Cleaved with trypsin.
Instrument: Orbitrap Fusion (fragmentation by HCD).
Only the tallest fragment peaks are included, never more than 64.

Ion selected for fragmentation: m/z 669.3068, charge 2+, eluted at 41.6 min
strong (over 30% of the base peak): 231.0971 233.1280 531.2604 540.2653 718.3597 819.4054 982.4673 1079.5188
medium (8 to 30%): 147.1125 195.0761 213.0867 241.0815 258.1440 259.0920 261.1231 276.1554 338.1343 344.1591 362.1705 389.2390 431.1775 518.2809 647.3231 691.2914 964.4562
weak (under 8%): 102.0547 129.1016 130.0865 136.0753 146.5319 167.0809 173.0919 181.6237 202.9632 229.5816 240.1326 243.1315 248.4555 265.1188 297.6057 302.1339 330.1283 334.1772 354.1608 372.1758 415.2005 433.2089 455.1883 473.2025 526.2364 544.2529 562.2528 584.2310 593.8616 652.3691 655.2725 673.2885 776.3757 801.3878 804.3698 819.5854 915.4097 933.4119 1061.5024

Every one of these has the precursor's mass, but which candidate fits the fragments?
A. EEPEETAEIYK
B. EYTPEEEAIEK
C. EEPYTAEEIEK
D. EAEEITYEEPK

Candidate C. How many b and y ions match? 5 for A, 4 for B, 12 for C and 2 for D.

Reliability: near certain, 99%
Fragment ions: 147.11 = y1 | 276.16 = y2 | 389.24 = y3 | 518.28 = y4 | 647.32 = y5 | 718.36 = y6 | 819.41 = y7 | 982.47 = y8 | 1079.52 = y9 | 540.27 = y9++ | 259.09 = b2 | 691.29 = b6 | 129.10 = y1-H2O | 130.09 = y1-NH3 | 258.14 = y2-H2O | 964.46 = y8-H2O | 531.26 = y9-H2O++ | 241.08 = b2-H2O | 338.13 = b3-H2O | 102.05 = a1 | 231.10 = a2 | 173.09 = int TA | 233.13 = int PY-CO | 243.13 = int EI | 261.12 = int PY | 265.12 = int YT | 302.13 = int TAE | 330.13 = int AEE | 344.16 = int PYT-H2O | 362.17 = int PYT | 372.18 = int EEI | 431.18 = int TAEE | 433.21 = int PYTA | 562.25 = int PYTAE | 136.08 = immonium Y